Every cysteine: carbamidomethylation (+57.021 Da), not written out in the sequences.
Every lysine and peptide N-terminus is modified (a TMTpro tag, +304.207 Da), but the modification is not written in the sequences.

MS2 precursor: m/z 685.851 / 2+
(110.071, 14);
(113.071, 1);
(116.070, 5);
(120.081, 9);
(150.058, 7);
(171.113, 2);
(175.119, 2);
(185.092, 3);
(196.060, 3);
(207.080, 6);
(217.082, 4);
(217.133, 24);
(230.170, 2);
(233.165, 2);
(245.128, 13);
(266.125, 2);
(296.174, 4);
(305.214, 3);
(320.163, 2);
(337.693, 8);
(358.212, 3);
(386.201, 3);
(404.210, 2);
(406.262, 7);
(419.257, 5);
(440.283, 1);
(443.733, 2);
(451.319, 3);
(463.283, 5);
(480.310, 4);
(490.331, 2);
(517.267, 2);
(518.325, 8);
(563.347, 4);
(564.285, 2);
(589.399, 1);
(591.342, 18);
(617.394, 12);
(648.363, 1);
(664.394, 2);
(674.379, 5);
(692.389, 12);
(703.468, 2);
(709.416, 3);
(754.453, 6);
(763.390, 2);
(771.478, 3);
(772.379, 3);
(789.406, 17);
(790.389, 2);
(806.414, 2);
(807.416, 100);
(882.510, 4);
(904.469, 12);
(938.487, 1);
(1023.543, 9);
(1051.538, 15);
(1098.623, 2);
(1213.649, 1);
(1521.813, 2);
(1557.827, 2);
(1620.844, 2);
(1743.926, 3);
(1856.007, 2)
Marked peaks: 150.058 -> y1 +M, 207.080 -> y2 +G, 320.163 -> y3 +L, 564.285 -> y5 +PF, 406.262 -> b1 +T, 463.283 -> b2 +G, 591.342 -> b3 +Q, 692.389 -> b4 +T, 807.416 -> b5 +D, 904.469 -> b6 +P, 1051.538 -> b7 +F, 674.379 -> b4-H2O, 789.406 -> b5-H2O, 790.389 -> b5-NH3, 563.347 -> a3, 664.394 -> a4, 1023.543 -> a7, 171.113 -> int(LG), 217.082 -> int(TD), 217.133 -> int(PF-CO), 245.128 -> int(PF), 358.212 -> int(PFL), 120.081 -> Imm-F, 305.214 -> intact tag
Best candidate: TGQTDPFLGM
Conf.: near certain
Competing matches: none
Chemical formula: C54[13C]7H96N12[15N]2O19S
Calculated monoisotopic mass: 1369.6872 Da
Explained intensity: 68%
Backbone bonds with an ion: 9 of 9
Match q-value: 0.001
Protein's organism: Rattus norvegicus
Observed mass: 1369.687 Da
Order not fixed by the main ion series: none

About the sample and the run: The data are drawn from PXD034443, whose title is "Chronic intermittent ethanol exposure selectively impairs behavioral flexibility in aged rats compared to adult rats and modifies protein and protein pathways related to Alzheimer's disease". The sample analysed here came from Rattus norvegicus. Experimental condition: material: hippocampus; time: aged (70 weeks old at start); tmt mix: ethanol gavage and water gavage rats; fraction: 21. Cleavage enzyme: trypsin. What were the spectra measured on? Q Exactive HF.